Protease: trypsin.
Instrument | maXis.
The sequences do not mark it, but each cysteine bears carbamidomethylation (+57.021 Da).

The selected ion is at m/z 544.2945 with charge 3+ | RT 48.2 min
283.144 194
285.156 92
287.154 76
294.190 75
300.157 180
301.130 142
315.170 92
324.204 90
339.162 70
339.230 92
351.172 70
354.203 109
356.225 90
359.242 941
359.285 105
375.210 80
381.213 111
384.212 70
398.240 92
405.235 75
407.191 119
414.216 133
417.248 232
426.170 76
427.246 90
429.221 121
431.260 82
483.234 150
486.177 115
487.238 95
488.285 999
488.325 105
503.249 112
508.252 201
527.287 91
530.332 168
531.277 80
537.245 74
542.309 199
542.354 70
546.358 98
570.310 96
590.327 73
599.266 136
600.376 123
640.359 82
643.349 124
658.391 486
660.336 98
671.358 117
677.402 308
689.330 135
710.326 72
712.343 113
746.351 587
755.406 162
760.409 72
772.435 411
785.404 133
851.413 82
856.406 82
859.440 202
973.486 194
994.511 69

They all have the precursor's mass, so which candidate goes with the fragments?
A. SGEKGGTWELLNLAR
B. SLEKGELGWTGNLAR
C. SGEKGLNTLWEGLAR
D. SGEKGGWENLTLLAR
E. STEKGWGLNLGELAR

STEKGWGLNLGELAR, choice E. Matched ions (b and y): 1 for A, 1 for B, 1 for C, 1 for D and 9 for E.

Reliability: 99%
Annotated peaks:
m/z 285.16: internal-GLN
m/z 300.16: internal-LGE
m/z 301.13: internal-GWG
m/z 315.17: internal-EKG
m/z 359.24: y3
m/z 398.24: internal-GLNL
m/z 414.22: internal-GWGL
m/z 488.29: y4
m/z 503.25: b5
m/z 658.39: y6
m/z 689.33: b6
m/z 746.35: b7
m/z 755.41: y7-NH3
m/z 772.44: y7
m/z 859.44: b8
m/z 973.49: b9